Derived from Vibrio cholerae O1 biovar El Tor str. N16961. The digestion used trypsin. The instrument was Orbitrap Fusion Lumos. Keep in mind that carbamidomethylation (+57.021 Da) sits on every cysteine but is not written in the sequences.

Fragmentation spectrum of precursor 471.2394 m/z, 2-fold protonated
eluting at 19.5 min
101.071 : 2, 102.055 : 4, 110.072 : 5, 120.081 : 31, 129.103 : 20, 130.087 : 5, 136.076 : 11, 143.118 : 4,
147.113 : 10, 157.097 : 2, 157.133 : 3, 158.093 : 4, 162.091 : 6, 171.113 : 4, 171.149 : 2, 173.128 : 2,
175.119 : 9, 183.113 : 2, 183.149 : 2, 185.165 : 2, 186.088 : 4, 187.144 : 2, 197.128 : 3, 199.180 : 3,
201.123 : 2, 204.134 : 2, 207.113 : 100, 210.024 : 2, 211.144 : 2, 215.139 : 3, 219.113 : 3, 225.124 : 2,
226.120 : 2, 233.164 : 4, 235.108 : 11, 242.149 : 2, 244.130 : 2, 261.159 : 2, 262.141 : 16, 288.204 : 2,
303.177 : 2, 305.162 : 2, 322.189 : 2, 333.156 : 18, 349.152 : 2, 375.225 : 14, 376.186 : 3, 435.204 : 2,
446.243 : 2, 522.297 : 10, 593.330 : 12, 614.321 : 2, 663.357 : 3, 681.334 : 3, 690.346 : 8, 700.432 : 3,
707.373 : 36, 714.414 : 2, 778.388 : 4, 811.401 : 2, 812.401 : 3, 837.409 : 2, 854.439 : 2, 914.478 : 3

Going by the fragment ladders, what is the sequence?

In neutral form, the 2+ precursor at m/z 471.2394 has a mass of 940.464 Da.

With water plus a proton (19.018) as the starting point, the y ladder from the C-terminus reads:
y1 147.113: +128.095 = K
y2 262.141: +115.028 = D
y3 375.225: +113.084 = L/I
y4 522.297: +147.072 = F
y5 593.330: +71.033 = A
y6 707.373: +114.043 = N
y7 854.439: +147.066 = F
Last y ion to whole peptide (MH+): 87.03 = S

b ladder, read from the N-terminal end, beginning with a proton (1.007):
b2 235.108: +234.101 = possibly A + Y, or F + S, or H + P
b3 349.152: +114.044 = N

Answer: the peptide is SFNAFIDK, with calculated mass 940.465 Da. The mass differences alone cannot distinguish L from I.

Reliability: almost certain
Interpreted peaks:
147.113  y1+ +K
262.141  y2+ +D
375.225  y3+ +I
522.297  y4+ +F
593.330  y5+ +A
707.373  y6+ +N
854.439  y7+ +F
235.108  b2+ +SF
349.152  b3+ +N
129.103  y1-H2O+
130.087  y1-NH3+
244.130  y2-H2O+
690.346  y6-NH3+
837.409  y7-NH3+
207.113  a2+
158.093  int(NA-CO)
186.088  int(NA)
219.113  int(AF)
233.164  int(FI-CO)
261.159  int(FI)
333.156  int(FNA)
376.186  int(FID)
446.243  int(NAFI)
120.081  immonium F